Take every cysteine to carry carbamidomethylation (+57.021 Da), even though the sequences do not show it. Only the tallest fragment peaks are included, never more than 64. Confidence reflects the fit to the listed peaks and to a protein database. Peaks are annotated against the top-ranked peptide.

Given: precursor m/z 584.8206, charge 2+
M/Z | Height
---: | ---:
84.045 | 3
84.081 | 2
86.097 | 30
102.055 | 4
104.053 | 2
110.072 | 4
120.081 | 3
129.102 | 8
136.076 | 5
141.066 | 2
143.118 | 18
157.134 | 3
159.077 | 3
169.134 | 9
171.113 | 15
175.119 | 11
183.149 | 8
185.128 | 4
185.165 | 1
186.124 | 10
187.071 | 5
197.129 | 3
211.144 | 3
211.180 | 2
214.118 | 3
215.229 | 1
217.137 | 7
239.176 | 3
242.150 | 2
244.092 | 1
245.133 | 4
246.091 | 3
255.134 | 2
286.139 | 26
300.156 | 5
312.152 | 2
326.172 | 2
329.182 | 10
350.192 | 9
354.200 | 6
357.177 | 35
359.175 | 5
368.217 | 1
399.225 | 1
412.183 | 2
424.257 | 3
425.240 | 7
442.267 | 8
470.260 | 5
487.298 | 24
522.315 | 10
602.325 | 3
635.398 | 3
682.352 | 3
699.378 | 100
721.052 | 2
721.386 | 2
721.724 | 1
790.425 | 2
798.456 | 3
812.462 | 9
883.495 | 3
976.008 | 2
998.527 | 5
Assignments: 175.12 -> y1+ +R, 487.30 -> y5+, 602.33 -> y6+ +D, 699.38 -> y7+ +P, 350.19 -> y7++, 812.46 -> y8+ +L, 883.50 -> y9+ +A, 998.53 -> y10+ +D, 171.11 -> b2+ +GL, 286.14 -> b3+ +D, 357.18 -> b4+ +A, 470.26 -> b5+ +L, 143.12 -> a2+, 329.18 -> a4+, 442.27 -> a5+, 157.13 -> internal-AL-CO, 159.08 -> internal-DA-CO, 183.15 -> internal-LP-CO, 185.13 -> internal-AL, 187.07 -> internal-DA, 211.14 -> internal-LP, 244.09 -> internal-DGA, 300.16 -> internal-LDA, 326.17 -> internal-LPD, 412.18 -> internal-PDGAA, 86.10 -> L/I immonium
Sequences that fit:
- GLDALPDGAAIR | 99%
Molecular formula: C50H85N15O17
Error: +1.6 ppm
Bonds covered: 7 of 11
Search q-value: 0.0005
Measured neutral mass: 1167.627 Da

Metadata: The analysed material came from Frankia alni. Proteogenomic comparison of the nitrogen-fixing actinobacterium Frankia alni in symbiosis (Alnus glutinosa root nodules, 21 days after inoculation) with nitrogen-replete pure cultures grown on propionate and ammonium. Proteins were quantified by spectral counting to find those more or less abundant in nodules. Conditions of this sample: strain: ACN14a. Digest: trypsin. The instrument used was Q Exactive HF.